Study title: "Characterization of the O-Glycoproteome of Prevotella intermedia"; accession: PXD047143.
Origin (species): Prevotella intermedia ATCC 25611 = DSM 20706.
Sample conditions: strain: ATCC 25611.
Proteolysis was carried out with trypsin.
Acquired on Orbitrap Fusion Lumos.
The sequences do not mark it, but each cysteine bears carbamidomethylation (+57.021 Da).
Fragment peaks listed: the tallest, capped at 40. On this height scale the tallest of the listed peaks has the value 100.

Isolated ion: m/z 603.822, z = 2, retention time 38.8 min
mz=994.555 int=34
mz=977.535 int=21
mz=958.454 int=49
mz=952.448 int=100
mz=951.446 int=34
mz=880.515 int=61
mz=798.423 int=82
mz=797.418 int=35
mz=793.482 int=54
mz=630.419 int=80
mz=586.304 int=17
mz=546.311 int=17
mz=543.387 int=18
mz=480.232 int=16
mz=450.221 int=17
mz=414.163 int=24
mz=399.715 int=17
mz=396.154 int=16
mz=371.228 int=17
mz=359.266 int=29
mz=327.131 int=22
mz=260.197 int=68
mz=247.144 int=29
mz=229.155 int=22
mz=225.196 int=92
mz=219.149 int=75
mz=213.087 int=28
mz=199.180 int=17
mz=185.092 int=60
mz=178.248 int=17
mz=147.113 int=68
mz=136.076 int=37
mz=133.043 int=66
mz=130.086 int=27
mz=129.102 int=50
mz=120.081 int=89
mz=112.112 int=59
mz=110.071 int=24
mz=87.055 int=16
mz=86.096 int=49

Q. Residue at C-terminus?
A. K = lysine.

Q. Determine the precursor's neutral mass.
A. Neutral mass: 1205.629 Da; formula: (m/z − 1.00728) × 2.

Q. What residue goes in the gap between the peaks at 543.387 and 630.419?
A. The residue matching the gap of 87.032 is serine (S), residue mass 87.032.

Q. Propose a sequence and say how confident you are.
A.
- DPNSYSALVLK, 99%

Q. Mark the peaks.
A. 630.419 = y6; 147.113 = y1; 260.197 = y2; 880.515 = y8; 185.092 = a2; 793.482 = y7; 129.102 = y1-H2O; 86.096 = imm L/I; 136.076 = imm Y; 994.555 = y9; 359.266 = y3; 213.087 = b2; 130.086 = y1-NH3; 414.163 = b4; 327.131 = b3; 977.535 = y9-NH3; 543.387 = y5; 371.228 = int(SALV); 546.311 = y10++; 87.055 = imm N; 396.154 = b4-H2O

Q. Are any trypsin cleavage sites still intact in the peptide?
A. No missed cleavages.

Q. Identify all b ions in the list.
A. b2, b3 and b4.